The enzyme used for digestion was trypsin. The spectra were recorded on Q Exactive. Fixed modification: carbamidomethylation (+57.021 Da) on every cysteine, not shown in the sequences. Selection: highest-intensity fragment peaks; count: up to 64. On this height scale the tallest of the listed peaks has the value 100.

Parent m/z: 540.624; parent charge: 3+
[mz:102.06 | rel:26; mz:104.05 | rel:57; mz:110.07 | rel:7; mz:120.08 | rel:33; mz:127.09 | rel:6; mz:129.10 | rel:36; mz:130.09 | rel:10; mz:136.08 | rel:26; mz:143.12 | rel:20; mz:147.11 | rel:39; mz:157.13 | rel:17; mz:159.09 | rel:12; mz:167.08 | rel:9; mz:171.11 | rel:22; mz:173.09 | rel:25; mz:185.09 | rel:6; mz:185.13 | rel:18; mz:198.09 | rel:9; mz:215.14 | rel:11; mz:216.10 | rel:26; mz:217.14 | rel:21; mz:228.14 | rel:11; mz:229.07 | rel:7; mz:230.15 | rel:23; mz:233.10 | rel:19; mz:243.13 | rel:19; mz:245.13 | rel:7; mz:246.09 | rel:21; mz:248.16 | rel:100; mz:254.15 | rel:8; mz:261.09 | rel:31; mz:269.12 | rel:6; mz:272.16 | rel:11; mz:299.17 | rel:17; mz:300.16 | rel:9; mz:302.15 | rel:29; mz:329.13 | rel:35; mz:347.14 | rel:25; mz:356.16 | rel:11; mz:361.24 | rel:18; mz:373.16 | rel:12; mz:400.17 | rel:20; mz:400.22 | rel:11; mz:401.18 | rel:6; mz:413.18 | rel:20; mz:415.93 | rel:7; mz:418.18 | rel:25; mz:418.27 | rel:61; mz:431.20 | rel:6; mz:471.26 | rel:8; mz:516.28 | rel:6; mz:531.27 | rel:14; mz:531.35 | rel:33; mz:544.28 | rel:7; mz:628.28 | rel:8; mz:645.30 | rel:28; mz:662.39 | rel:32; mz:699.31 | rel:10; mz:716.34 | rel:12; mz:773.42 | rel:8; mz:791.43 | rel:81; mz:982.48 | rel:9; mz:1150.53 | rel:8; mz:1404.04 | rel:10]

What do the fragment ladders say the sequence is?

Converting the precursor at m/z 540.624 (3+) to neutral mass gives 1618.850 Da.

y fragments, read from the C-terminus, starting with one water and one proton (19.018):
y1 147.11: +128.09 = K
y2 248.16: +101.05 = T
y3 361.24: +113.08 = L/I
y4 418.27: +57.03 = G
y5 531.35: +113.08 = L/I
y6 662.39: +131.04 = M
y7 791.43: +129.04 = E
From the end of the y ladder to the whole peptide (MH+): 828.43 = an unassigned stretch

The b ions, taken from the N-terminus, build up from a proton (1.007):
b2 246.09: +245.08 = tentatively M + N, order unknown
b3 347.14: +101.05 = T
b4 418.18: +71.04 = A
b5 531.27: +113.09 = L/I
b6 645.30: +114.03 = N
b7 716.34: +71.04 = A

Joining the ladders at b 716.34 and y 791.43: 113.09 = L/I

Partial sequence: <245.08>TALNALEMLGLTK. L stands for leucine or isoleucine, which have the same mass.

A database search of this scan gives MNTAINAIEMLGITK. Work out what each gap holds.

The gap of 245.08 is MN, calculated 245.083.
Calculated mass 1618.842 Da; observed 1618.850 Da.

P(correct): 99%
Ion assignments:
Imm-E: 102.06
Imm-M: 104.05
y1-H2O+: 129.10
y1-NH3+: 130.09
LG-CO internal: 143.12
y1+: 147.11
AI-CO internal: 157.13
LG internal: 171.11
TA internal: 173.09
AI internal: 185.13
NT-H2O internal: 198.09
IT internal: 215.14
NT internal: 216.10
ML-CO internal: 217.14
IN internal: 228.14
b2-NH3+: 229.07
y2-H2O+: 230.15
EM-CO internal: 233.10
IE internal: 243.13
ML internal: 245.13
b2+: 246.09
y2+: 248.16
GIT-H2O internal: 254.15
EM internal: 261.09
GIT internal: 272.16
AIN internal: 299.17
MLG internal: 302.15
b3-H2O+: 329.13
b3+: 347.14
y3+: 361.24
b4-H2O+: 400.17
NTAI internal: 400.22
b4+: 418.18
y4+: 418.27
EMLG internal: 431.20
b5+: 531.27
y5+: 531.35
b6-NH3+: 628.28
b6+: 645.30
y6+: 662.39
b7-NH3+: 699.31
b7+: 716.34
y7-H2O+: 773.42
y7+: 791.43